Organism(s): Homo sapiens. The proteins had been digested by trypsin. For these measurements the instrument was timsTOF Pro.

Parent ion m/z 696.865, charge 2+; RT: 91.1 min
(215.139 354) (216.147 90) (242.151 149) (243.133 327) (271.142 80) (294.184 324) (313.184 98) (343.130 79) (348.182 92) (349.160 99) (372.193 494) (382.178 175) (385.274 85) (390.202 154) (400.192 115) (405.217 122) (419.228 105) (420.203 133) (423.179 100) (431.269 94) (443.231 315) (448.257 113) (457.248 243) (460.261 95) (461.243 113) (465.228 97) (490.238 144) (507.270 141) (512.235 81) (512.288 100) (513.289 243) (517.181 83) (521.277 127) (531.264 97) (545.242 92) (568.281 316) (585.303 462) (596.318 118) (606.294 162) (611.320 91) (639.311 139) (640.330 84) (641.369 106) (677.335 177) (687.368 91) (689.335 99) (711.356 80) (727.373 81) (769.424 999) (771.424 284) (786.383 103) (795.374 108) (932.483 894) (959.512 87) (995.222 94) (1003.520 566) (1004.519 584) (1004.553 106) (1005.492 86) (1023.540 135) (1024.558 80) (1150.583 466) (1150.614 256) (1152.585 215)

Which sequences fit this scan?
EIFAYALQYFK
Est. probability: 99%

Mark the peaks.
m/z 215.139: a2
m/z 242.151: int(LQ)
m/z 243.133: b2
m/z 294.184: y2
m/z 313.184: int(ALQ)
m/z 372.193: b3-18
m/z 382.178: int(FAY)
m/z 390.202: b3
m/z 419.228: int(AYAL)
m/z 443.231: b4-18
m/z 457.248: y3
m/z 461.243: b4
m/z 568.281: y4-17
m/z 585.303: y4
m/z 606.294: b5-18
m/z 677.335: b6-18
m/z 769.424: y6
m/z 932.483: y7
m/z 1003.520: y8
m/z 1004.519: y8 13C
m/z 1150.583: y9

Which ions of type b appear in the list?
b2, b3 and b4.

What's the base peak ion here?
m/z 769.424 is identified as y6, representing the last 6 residues (ALQYFK), charge 1+.

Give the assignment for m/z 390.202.
m/z 390.202 is b3: the first 3 residues (EIF), charge 1+.

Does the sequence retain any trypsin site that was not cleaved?
Missed sites: 0.